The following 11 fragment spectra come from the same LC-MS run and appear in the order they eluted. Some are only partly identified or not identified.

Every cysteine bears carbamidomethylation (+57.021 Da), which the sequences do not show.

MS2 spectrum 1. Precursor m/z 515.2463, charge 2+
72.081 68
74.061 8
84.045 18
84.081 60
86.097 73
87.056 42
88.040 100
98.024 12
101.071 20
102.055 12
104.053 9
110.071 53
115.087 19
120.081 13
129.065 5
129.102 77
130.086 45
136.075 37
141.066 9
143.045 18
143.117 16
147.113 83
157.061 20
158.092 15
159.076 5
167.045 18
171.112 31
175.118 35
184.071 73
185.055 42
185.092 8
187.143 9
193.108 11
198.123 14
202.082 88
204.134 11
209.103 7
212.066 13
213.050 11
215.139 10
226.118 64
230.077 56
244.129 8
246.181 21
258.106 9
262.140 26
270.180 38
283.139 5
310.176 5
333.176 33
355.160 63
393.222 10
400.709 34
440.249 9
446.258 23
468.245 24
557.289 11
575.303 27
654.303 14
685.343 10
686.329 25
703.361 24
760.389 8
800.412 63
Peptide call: NDPQEIADK, 0.99
Modified residues: none
Monoisotopic mass: 1028.4775 Da
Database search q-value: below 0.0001
From protein: glutathione transferase (GSTL6, I1LYZ1)
Organism: Glycine max
Observed mass: 1028.478 Da
Interpreted peaks: 84.045 is immonium E-18; 84.081 is immonium K-17; 86.097 is immonium L/I; 87.056 is a1; 88.040 is immonium D; 101.071 is immonium Q; 102.055 is immonium E; 129.102 is y1-18; 130.086 is y1-17; 147.113 is y1; 202.082 is a2; 212.066 is b2-18; 213.050 is b2-17; 230.077 is b2; 244.129 is y2-18; 262.140 is y2; 333.176 is y3; 355.160 is PQE internal; 400.709 is y7(2+); 446.258 is y4; 468.245 is PQEI internal; 557.289 is y5-18; 575.303 is y5; 686.329 is y6-17; 703.361 is y6; 800.412 is y7

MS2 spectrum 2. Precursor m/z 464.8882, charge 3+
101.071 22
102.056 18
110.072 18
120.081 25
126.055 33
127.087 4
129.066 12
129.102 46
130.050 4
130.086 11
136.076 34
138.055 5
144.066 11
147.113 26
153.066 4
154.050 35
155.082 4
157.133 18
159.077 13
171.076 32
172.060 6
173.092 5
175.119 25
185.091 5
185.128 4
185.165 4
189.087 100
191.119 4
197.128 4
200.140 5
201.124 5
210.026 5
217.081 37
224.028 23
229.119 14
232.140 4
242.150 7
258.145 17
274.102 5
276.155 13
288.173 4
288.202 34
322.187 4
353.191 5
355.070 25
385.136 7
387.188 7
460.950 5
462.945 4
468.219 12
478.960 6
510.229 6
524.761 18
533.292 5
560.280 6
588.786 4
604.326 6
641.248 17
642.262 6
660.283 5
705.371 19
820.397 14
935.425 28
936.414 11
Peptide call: SEGALDDTAKEEK, 0.99
Modified residues: none
Monoisotopic mass: 1391.6416 Da
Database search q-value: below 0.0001
From protein: Uncharacterized protein (LOC100776005, K7N2G0)
Organism: Glycine max
Observed mass: 1391.643 Da
Interpreted peaks: 102.056 is immonium E; 129.102 is y1-18; 130.086 is y1-17; 147.113 is y1; 189.087 is a2; 217.081 is b2; 242.150 is GAL internal; 258.145 is y2-18; 274.102 is b3; 276.155 is y2; 353.191 is y6(2+); 387.188 is y3-18; 468.219 is y8(2+); 524.761 is y9(2+); 533.292 is y4; 560.280 is y10(2+); 588.786 is y11(2+); 604.326 is y5; 705.371 is y6; 820.397 is y7; 935.425 is y8

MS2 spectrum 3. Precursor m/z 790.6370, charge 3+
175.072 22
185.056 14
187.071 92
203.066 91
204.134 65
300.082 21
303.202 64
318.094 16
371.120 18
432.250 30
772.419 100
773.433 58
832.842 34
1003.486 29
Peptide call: ADSDDSDCNEEECAPDKEVGK, 0.90
Modified residues: only the fixed ones
Monoisotopic mass: 2368.8907 Da
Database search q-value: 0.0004
Observed mass: 2368.889 Da
Interpreted peaks: 175.072 is DS-28 internal; 185.056 is DS-18 internal; 187.071 is b2; 203.066 is DS internal; 204.134 is y2; 300.082 is DSD-18 internal; 303.202 is y3; 318.094 is DSD internal; 371.120 is b4-18; 772.419 is y7; 832.842 is y14(2+); 1003.486 is y9

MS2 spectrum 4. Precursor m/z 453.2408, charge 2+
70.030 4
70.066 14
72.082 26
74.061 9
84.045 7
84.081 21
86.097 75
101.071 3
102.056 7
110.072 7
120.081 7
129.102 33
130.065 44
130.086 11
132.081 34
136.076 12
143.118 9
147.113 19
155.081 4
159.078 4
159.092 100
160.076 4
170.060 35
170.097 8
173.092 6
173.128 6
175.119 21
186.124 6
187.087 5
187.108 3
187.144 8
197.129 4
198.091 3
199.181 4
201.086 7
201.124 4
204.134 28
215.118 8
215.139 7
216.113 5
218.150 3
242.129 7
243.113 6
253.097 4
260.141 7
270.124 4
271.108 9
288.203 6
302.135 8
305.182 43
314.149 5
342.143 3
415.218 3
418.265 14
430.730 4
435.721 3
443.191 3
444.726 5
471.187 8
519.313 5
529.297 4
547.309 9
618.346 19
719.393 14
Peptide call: WTAEITGK, 0.99
Modified residues: none
Monoisotopic mass: 904.4654 Da
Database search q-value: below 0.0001
Observed mass: 904.467 Da
Interpreted peaks: 74.061 is immonium T; 84.045 is immonium E-18; 84.081 is immonium K-17; 86.097 is immonium L/I; 102.056 is immonium E; 129.102 is y1-18; 130.086 is y1-17; 147.113 is y1; 155.081 is TA-18 internal; 159.078 is TG internal; 159.092 is immonium W; 173.092 is TA internal; 186.124 is y2-18; 187.108 is y2-17; 187.144 is IT-28 internal; 197.129 is IT-18 internal; 201.086 is AE internal; 201.124 is y4-17(2+); 204.134 is y2; 215.139 is IT internal; 260.141 is a2; 270.124 is b2-18; 302.135 is TAE internal; 305.182 is y3; 415.218 is TAEI internal; 418.265 is y4; 444.726 is prec-17(2+); 529.297 is y5-18; 547.309 is y5; 618.346 is y6; 719.393 is y7

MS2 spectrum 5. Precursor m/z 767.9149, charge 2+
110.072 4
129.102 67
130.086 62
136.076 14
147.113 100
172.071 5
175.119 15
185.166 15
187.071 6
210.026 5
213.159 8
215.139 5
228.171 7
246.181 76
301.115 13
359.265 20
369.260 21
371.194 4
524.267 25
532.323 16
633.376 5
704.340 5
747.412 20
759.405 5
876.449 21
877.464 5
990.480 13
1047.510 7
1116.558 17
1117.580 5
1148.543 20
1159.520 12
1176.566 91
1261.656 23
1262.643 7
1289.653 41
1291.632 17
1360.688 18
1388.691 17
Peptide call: RLVYTNENGEIVK, 0.50; RLVYTNENGELVK, 0.50
I/L variants: identical fragment masses.
Observed mass: 1533.815 Da
Interpreted peaks (top candidate): 129.102 is y1-18; 130.086 is y1-17; 136.076 is immonium Y; 147.113 is y1; 172.071 is NG internal; 185.166 is LV-28 internal; 187.071 is GE internal; 213.159 is LV internal; 228.171 is y2-18; 246.181 is y2; 301.115 is ENG internal; 359.265 is y3; 369.260 is b3; 524.267 is b9(2+); 532.323 is b4; 633.376 is b5; 747.412 is b6; 759.405 is prec-17(2+); 876.449 is b7; 1047.510 is b9; 1148.543 is y10-18; 1159.520 is b10-17; 1176.566 is b10; 1261.656 is a11; 1289.653 is b11; 1360.688 is y12-18; 1388.691 is b12

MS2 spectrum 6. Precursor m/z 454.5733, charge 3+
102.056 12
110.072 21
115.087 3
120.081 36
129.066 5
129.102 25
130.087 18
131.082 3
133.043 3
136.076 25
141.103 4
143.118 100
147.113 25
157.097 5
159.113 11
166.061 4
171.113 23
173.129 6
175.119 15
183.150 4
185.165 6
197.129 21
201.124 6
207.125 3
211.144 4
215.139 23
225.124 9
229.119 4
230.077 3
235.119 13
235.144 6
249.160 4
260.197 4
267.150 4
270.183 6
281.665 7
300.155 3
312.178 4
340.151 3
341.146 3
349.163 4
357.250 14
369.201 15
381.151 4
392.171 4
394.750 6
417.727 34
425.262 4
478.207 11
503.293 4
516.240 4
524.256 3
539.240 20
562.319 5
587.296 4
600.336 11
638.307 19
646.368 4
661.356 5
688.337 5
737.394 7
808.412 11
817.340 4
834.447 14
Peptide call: GLEIDPHNEPLK, 0.99
Modified residues: none
Monoisotopic mass: 1360.6987 Da
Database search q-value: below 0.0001
From protein: STI1 domain-containing protein (LOC100776102, I1J9X8)
Organism: Glycine max
Observed mass: 1360.698 Da
Interpreted peaks: 102.056 is immonium E; 110.072 is immonium H; 129.102 is y1-18; 130.087 is y1-17; 143.118 is a2; 147.113 is y1; 171.113 is b2; 183.150 is PL-28 internal; 201.124 is ID-28 internal; 207.125 is PH-28 internal; 211.144 is PL internal; 229.119 is ID internal; 235.119 is PH internal; 260.197 is y2; 300.155 is b3; 341.146 is NEP internal; 349.163 is PHN internal; 357.250 is y3; 369.201 is y6(2+); 381.151 is HNE internal; 417.727 is y7(2+); 478.207 is PHNE internal; 587.296 is y10-18(2+); 600.336 is y5; 688.337 is PHNEPL internal; 737.394 is y6; 834.447 is y7

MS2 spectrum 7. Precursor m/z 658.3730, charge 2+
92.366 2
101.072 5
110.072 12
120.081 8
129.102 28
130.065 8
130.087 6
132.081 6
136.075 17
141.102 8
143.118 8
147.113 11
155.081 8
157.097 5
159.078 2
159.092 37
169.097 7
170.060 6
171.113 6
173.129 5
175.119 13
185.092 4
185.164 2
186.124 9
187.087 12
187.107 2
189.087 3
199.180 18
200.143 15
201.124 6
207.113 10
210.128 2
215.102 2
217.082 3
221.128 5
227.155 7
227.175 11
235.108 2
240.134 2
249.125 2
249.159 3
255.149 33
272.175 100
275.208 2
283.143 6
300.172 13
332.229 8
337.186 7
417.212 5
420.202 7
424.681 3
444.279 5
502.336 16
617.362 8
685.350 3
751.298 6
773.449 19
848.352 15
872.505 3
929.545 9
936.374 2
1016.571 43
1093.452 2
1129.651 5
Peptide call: WISGVGVDGIGKK, 0.99
Modified residues: none
Monoisotopic mass: 1314.7296 Da
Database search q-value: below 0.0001
From protein: Ribulose bisphosphate carboxylase/oxygenase activase, chloroplastic (RCA11, D4N5G3)
Organism: Glycine max
Observed mass: 1314.731 Da
Interpreted peaks: 129.102 is y1-18; 130.087 is y1-17; 143.118 is GI-28 internal; 147.113 is y1; 157.097 is GV internal; 159.092 is immonium W; 171.113 is GI internal; 173.129 is IS-28 internal; 186.124 is GK internal; 187.107 is VD-28 internal; 201.124 is IS internal; 215.102 is VD internal; 272.175 is a2; 275.208 is y2; 300.172 is b2; 332.229 is y3; 502.336 is y5; 617.362 is y6; 773.449 is y8; 872.505 is y9; 929.545 is y10; 1016.571 is y11; 1129.651 is y12

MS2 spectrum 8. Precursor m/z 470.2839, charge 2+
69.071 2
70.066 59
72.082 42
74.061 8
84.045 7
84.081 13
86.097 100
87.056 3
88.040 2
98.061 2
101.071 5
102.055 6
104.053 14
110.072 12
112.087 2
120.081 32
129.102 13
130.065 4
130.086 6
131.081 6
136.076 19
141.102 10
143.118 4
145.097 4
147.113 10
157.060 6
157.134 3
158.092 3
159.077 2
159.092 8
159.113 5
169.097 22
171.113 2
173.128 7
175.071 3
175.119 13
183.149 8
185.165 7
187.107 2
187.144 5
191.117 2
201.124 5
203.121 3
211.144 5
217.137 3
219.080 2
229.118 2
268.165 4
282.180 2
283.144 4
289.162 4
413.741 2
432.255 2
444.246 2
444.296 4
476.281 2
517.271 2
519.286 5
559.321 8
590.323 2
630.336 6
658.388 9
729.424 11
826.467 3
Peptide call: LPAVDLVGR, 0.99
Modified residues: none
Monoisotopic mass: 938.5549 Da
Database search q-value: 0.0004
From protein: Protein kinase domain-containing protein (LOC102662178, I1MUE2)
Organism: Glycine max
Observed mass: 938.553 Da
Interpreted peaks: 70.066 is immonium P; 72.082 is immonium V; 86.097 is immonium L/I; 88.040 is immonium D; 112.087 is immonium R-17; 141.102 is PA-28 internal; 143.118 is AV-28 internal; 158.092 is y1-17; 169.097 is PA internal; 171.113 is AV internal; 175.119 is y1; 183.149 is a2; 201.124 is DL-28 internal; 211.144 is b2; 229.118 is DL internal; 268.165 is PAV internal; 282.180 is b3; 413.741 is y8(2+); 444.296 is y4; 559.321 is y5; 658.388 is y6; 729.424 is y7; 826.467 is y8

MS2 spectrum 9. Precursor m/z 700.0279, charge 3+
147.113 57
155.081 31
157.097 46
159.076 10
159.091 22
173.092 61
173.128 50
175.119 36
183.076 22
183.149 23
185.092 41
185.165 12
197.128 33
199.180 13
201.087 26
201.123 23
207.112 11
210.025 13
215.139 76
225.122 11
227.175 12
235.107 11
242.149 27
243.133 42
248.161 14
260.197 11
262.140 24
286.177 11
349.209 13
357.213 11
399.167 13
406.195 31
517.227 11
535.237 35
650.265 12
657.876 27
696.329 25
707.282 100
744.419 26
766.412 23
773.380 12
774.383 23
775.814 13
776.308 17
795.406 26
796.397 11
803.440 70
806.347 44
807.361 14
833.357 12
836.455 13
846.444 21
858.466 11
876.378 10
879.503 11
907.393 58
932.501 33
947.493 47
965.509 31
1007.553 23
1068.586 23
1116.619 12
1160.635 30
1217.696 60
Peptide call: ELLGAGHSVTILTVGDEGSDK, 0.99
Modified residues: none
Monoisotopic mass: 2097.0590 Da
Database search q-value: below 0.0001
Observed mass: 2097.062 Da
Interpreted peaks: 147.113 is y1; 215.139 is a2; 225.122 is b2-18; 242.149 is LGA internal; 243.133 is b2; 262.140 is y2; 406.195 is y4; 517.227 is y5-18; 535.237 is y5; 650.265 is y6; 707.282 is y7; 806.347 is y8; 846.444 is b9-18; 907.393 is y9; 947.493 is b10-18; 965.509 is b10

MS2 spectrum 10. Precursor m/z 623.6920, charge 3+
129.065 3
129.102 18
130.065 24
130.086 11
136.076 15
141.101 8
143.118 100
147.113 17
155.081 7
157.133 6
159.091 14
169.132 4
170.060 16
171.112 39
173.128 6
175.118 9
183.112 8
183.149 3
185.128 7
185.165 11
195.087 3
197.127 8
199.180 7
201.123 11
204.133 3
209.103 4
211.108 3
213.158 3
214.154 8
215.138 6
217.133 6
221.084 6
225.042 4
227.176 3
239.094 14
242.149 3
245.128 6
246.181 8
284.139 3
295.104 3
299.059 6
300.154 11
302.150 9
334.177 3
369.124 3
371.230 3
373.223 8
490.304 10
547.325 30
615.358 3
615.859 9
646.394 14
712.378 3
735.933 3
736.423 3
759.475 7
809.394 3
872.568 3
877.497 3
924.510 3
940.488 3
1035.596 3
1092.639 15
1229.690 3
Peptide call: GIEVGLAHGYLLVGPFVK, 0.99
Modified residues: none
Monoisotopic mass: 1868.0560 Da
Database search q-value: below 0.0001
Observed mass: 1868.054 Da
Interpreted peaks: 129.102 is y1-18; 130.086 is y1-17; 136.076 is immonium Y; 143.118 is a2; 147.113 is y1; 155.081 is GP internal; 157.133 is LA-28 internal; 171.112 is b2; 185.128 is LA internal; 185.165 is LV-28 internal; 195.087 is HG internal; 197.127 is y3(2+); 199.180 is LL-28 internal; 209.103 is AH internal; 213.158 is LV internal; 217.133 is PF-28 internal; 227.176 is LL internal; 242.149 is GLA internal; 245.128 is PF internal; 246.181 is y2; 300.154 is b3; 302.150 is GPF internal; 334.177 is GYL internal; 490.304 is y4; 547.325 is y5; 615.358 is y11(2+); 646.394 is y6; 735.933 is y14(2+); 759.475 is y7; 872.568 is y8; 1092.639 is y10; 1229.690 is y11

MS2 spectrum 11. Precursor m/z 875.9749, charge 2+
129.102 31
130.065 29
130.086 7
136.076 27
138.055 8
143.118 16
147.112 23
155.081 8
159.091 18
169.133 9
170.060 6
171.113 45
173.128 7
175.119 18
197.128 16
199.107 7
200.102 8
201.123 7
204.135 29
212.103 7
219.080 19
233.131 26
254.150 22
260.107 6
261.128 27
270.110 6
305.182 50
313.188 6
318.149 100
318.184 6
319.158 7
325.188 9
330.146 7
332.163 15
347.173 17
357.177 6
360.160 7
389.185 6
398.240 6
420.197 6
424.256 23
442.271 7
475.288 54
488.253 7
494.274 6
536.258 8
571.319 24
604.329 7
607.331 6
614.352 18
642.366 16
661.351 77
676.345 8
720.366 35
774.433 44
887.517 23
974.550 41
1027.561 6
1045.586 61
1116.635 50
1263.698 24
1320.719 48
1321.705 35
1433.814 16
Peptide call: VAM(ox)LGFAASLLGEGITGK, 0.99
Modified residues: oxidation on M3
Monoisotopic mass: 1749.9335 Da
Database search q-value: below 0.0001
Observed mass: 1749.935 Da
Interpreted peaks: 129.102 is y1-18; 130.086 is y1-17; 143.118 is a2; 147.112 is y1; 171.113 is b2; 173.128 is SL-28 internal; 201.123 is SL internal; 204.135 is y2; 219.080 is AM(ox) internal; 233.131 is M(ox)L-28 internal; 254.150 is b3-64; 261.128 is M(ox)L internal; 305.182 is y3; 318.149 is b3; 332.163 is AM(ox)L internal; 347.173 is GFAA internal; 357.177 is LGEG internal; 389.185 is AM(ox)LG internal; 424.256 is b5-64; 475.288 is y5; 488.253 is b5; 604.329 is y6; 661.351 is y7; 774.433 is y8; 887.517 is y9; 974.550 is y10; 1045.586 is y11; 1116.635 is y12; 1263.698 is y13; 1320.719 is y14; 1433.814 is y15

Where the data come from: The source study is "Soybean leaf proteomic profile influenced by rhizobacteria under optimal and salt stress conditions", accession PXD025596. Species of origin: Glycine max. Recorded for this sample: material: leaf; setting: growth chamber, vermiculite; time: 28 days after planting. Enzymatic digestion was performed using trypsin. Spectra were acquired on Q Exactive HF.